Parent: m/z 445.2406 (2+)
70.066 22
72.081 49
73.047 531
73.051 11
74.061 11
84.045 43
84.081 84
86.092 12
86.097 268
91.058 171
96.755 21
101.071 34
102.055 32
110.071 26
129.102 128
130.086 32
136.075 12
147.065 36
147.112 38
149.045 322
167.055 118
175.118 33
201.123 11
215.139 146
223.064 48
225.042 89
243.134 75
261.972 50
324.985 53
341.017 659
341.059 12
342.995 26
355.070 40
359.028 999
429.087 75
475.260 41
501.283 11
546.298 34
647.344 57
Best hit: LETAGSGVR (prob. 99%)
Formula: C36H64N12O14
Calculated mass: 888.4665 Da
Error: +0.2 ppm
Intensity explained: 18%
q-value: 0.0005
Order not fixed by the main ion series: L1-E2, G5-V8
Interpreted peaks:
| m/z | ion |
|---|---|
| 72.081 | immonium V |
| 74.061 | immonium T |
| 84.045 | immonium E-H2O |
| 86.097 | immonium L/I |
| 102.055 | immonium E |
| 175.118 | y1 |
| 215.139 | a2 |
| 243.134 | b2 |
| 475.260 | y5 |
| 546.298 | y6 |
| 647.344 | y7 |

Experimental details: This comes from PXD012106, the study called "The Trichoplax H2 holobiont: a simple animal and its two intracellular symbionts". Sample organism: Trichoplax sp. H2. Recorded for this sample: material: whole animals. Peptides were generated by digestion with trypsin. Fragmentation: HCD; instrument: Q Exactive.